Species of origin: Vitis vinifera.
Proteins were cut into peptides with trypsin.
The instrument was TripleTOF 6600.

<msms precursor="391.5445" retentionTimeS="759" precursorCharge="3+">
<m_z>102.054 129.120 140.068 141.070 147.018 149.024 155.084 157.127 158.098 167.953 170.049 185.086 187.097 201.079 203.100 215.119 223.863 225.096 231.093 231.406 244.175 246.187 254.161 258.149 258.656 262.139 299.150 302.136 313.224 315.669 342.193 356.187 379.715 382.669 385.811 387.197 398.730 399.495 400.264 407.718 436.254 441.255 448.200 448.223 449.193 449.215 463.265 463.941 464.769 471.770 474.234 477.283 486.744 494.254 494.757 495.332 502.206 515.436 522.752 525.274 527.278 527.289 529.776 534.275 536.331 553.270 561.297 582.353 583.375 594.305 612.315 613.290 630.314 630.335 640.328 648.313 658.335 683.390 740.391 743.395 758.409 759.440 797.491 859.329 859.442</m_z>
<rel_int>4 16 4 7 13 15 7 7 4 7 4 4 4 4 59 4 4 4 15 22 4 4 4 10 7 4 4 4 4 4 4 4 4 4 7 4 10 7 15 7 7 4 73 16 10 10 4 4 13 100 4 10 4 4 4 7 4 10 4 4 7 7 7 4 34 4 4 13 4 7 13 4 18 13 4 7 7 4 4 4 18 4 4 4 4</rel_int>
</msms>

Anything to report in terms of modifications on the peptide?
No reportable modification.

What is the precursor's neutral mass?
The value is 1171.612 Da, the product of (m/z − 1.00728) and 3.

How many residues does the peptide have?
Length: 10 residues.

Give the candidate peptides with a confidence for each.
TEAIKDDRPK (prob. 90%)

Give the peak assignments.
y2 = 244.175, y3 = 400.264, y4++ = 258.149, y5 = 630.314, y5++ = 315.669, y6 = 758.409, y6++ = 379.715, y7++ = 436.254, y8++ = 471.770, b2 = 231.093, b3 = 302.136, b6 = 658.335, b7++ = 387.197, y5-H2O = 612.315, y5-NH3 = 613.290, y6-H2O = 740.391, y8-NH3++ = 463.265, y9-H2O++ = 527.289, b6-H2O = 640.328, a2 = 203.100, a6 = 630.335, int. AIK = 313.224, imm(E) = 102.054

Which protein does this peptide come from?
Alpha-L-arabinofuranosidase B arabinose-binding domain-containing protein (CK203_038973, A0A438HLQ2), residues 753 to 762 (other genes whose proteins hold it: 5).

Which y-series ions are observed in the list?
y2, y3, y4, y5, y6, y7 and y8.

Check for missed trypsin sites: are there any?
Uncut after K5; total 1.

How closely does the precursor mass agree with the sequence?
The computed m/z is 391.5472; the error is therefore -6.8 ppm.